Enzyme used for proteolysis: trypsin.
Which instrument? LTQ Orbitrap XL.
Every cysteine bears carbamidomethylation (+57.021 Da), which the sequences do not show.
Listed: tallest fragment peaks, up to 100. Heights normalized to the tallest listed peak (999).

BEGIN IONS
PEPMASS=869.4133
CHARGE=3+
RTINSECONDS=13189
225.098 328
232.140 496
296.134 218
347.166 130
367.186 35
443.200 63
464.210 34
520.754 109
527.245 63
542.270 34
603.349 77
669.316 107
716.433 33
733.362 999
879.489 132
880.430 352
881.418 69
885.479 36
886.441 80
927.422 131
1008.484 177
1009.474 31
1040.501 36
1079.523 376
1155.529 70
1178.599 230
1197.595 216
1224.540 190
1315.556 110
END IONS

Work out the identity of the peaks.
232.140  y2
347.166  y3
367.186  y7^2
527.245  b5
733.362  y7
880.430  y8
927.422  b9
1008.484  y9
1040.501  b10
1079.523  y10
1155.529  b11
1178.599  y11
1315.556  b12

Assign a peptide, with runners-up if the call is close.
TPEQASQQGLDCIVAQFPFAAN(+0.98)GR (prob. 98%)

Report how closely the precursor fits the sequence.
The theoretical m/z is 869.4150, which gives an error of -1.9 ppm.

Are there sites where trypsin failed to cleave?
No, none.